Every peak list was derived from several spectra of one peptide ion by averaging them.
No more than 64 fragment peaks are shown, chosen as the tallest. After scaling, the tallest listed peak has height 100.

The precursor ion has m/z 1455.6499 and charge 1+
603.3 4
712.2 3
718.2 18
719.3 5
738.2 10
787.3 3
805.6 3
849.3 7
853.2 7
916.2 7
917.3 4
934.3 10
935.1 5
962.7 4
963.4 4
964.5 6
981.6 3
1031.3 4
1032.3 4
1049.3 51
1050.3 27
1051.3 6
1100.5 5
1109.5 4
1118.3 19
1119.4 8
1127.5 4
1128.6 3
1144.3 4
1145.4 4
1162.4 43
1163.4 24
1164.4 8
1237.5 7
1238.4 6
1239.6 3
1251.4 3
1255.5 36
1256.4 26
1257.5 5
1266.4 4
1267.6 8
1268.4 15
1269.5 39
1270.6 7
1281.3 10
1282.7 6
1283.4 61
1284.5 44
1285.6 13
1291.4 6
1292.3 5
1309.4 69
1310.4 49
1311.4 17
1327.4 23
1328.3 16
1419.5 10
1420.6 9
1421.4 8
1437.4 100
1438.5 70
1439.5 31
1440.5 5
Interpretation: AEHHQDSEDLFK (confident)
Formula: C62H90N18O23; Cleavages seen: 7 of 11; Stretches of unproven order: A1-E2, H4-D6, S7-E8
Assigned peaks:
| m/z | ion |
|---|---|
| 718.2 | b6 |
| 719.3 | b6 iso1 |
| 738.2 | y6 |
| 934.3 | b8 |
| 1031.3 | b9-18 |
| 1032.3 | b9-18 iso1 |
| 1049.3 | b9 |
| 1050.3 | b9 iso1 |
| 1118.3 | y9 |
| 1119.4 | y9 iso1 |
| 1162.4 | b10 |
| 1163.4 | b10 iso1 |
| 1255.5 | y10 |
| 1256.4 | y10 iso1 |
| 1309.4 | b11 |
| 1310.4 | b11 iso1 |

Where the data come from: This one is from Rattus norvegicus. MS2 fragmentation method: CID. Low-resolution MS/MS; allow 0.5 m/z on fragment masses.